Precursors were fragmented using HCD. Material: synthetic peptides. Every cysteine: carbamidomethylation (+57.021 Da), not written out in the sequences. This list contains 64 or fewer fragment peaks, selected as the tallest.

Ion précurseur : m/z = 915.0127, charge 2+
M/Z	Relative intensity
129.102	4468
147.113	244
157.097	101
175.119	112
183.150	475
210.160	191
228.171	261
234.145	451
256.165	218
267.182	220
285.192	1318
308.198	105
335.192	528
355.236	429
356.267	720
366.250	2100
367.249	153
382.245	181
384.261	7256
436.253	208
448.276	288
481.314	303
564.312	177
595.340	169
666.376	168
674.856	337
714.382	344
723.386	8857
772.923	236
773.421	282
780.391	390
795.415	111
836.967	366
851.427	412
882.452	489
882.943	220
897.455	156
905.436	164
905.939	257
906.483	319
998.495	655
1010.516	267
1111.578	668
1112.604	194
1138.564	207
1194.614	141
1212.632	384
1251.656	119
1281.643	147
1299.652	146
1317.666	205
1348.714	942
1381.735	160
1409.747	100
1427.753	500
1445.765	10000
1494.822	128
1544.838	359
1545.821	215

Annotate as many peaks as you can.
[(147.113, "y1 +K"), (234.145, "y2 +S"), (335.192, "y3 +T"), (448.276, "y4 +L"), (595.340, "y5 +F"), (666.376, "y6 +A"), (795.415, "y7 +E"), (882.452, "y8 +S"), (1010.516, "y9 +Q"), (1138.564, "y10 +Q"), (1251.656, "y11 +L"), (1348.714, "y12 +P"), (674.856, "y12++"), (1445.765, "y13 +P"), (723.386, "y13++"), (1544.838, "y14 +V"), (772.923, "y14++"), (836.967, "y15++ +K"), (157.097, "b2 +GV"), (285.192, "b3 +K"), (384.261, "b4 +V"), (481.314, "b5 +P"), (1381.735, "b13"), (1494.822, "b14 +L"), (1427.753, "y13-H2O"), (714.382, "y13-H2O++"), (267.182, "b3-H2O"), (366.250, "b4-H2O"), (129.102, "a2"), (356.267, "a4"), (228.171, "internal-VK"), (308.198, "internal-PPL"), (436.253, "internal-PPLQ"), (564.312, "internal-PPLQQ"), (773.421, "y14++ isotope")]

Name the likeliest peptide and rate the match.
GVKVPPLQQSEAFLTSK [very high]